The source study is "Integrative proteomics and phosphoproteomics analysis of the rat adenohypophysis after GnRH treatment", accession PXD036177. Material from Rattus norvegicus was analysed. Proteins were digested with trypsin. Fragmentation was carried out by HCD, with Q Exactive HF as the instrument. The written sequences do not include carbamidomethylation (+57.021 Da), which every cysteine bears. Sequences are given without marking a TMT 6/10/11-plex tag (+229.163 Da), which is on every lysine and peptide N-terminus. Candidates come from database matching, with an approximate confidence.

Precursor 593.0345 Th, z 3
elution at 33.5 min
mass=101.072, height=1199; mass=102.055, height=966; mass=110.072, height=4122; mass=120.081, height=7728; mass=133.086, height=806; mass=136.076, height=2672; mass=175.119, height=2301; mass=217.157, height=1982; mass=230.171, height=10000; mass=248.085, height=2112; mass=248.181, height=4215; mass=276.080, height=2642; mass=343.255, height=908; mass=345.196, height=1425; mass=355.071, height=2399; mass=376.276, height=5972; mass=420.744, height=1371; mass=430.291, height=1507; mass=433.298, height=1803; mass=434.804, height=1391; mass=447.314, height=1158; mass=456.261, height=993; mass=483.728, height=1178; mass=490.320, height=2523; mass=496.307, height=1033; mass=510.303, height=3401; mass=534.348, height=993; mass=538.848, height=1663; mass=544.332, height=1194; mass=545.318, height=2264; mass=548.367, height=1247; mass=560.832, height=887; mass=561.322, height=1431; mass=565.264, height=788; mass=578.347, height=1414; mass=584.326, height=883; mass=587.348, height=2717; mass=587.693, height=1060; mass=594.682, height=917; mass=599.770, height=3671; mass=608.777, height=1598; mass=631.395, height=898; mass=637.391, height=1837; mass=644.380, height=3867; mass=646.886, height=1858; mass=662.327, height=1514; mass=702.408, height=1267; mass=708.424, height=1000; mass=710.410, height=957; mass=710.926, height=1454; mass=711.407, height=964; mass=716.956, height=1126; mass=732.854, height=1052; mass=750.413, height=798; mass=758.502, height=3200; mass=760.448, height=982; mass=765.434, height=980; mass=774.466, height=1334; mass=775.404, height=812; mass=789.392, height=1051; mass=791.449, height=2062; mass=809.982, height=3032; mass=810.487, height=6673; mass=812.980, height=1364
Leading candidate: DSVMKPLTAK
How sure: 99%
Other candidates: nothing close
Theoretical neutral mass: 1776.0788 Da
Bond coverage: 6 of 9
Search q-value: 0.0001
Protein match: Schlafen family member 5 (Slfn5, A0A096MK60)
Organism: Rattus norvegicus
Measured neutral mass: 1776.082 Da
Stretches of unproven order: S2-M4, P6-L7
Peak assignments:
376.276 y(1) +K
447.314 y(2) +A
548.367 y(3) +T
758.502 y(5) +PL
716.956 y(9)++
345.196 b(1) +D
662.327 b(4) +SVM
510.303 b(5)++ +K
430.291 y(2)-NH3
587.348 precursor-NH3+++
230.171 whole tag